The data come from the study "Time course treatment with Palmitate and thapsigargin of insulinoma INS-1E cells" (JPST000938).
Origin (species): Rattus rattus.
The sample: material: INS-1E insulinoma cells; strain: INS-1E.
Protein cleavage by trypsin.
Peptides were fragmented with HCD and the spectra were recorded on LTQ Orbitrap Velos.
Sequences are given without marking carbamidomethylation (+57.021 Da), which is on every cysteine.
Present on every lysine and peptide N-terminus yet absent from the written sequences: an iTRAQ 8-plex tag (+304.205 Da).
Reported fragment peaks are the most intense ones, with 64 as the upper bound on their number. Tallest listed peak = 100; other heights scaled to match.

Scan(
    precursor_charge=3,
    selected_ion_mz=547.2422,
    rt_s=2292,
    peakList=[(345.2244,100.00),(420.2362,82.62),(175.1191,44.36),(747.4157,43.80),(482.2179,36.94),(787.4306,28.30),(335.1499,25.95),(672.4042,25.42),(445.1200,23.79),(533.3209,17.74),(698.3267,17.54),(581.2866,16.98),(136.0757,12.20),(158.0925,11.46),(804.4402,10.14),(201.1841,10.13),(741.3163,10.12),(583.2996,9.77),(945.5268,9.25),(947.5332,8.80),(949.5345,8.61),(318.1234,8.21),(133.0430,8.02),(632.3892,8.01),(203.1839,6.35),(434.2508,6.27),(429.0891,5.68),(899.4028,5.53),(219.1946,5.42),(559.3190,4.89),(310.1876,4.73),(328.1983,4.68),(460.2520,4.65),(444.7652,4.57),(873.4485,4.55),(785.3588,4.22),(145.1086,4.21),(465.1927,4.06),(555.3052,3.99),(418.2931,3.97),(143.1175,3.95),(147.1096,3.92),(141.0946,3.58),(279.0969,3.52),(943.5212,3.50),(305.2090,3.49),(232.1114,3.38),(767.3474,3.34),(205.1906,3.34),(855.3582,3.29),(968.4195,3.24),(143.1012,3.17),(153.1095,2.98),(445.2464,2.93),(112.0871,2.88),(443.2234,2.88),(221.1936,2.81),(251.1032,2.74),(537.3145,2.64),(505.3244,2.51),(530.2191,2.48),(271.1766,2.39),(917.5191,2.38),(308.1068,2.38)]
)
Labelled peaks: y1 at 175.12 | y2 at 335.15 | y3 at 482.22 | y4 at 581.29 | y5 at 741.32 | y6 at 855.36 | b1 at 420.24 | b2 at 583.30 | b3 at 698.33 | b4 at 785.36 | b5 at 899.40 | y1-NH3 at 158.09 | y2-NH3 at 318.12 | y3-NH3 at 465.19 | b4-H2O at 767.35 | a2 at 555.31 | int(YD-CO) at 251.10 | int(YD) at 279.10 | int(FC) at 308.11 | immonium R-NH3 at 112.09 | immonium C(cam) at 133.04 | immonium Y at 136.08 | cleaved tag at 305.21
Assignment: DYDSNCVFCR, 99%
Modifications: only the fixed ones
Elemental formula: C61[13C]7H102N19[15N]O23S2
Monoisotopic mass: 1638.7073 Da
Precursor mass error: -1.6 ppm
Explained intensity: 44%
Measured neutral mass: 1638.705 Da
Order not shown by the fragments: none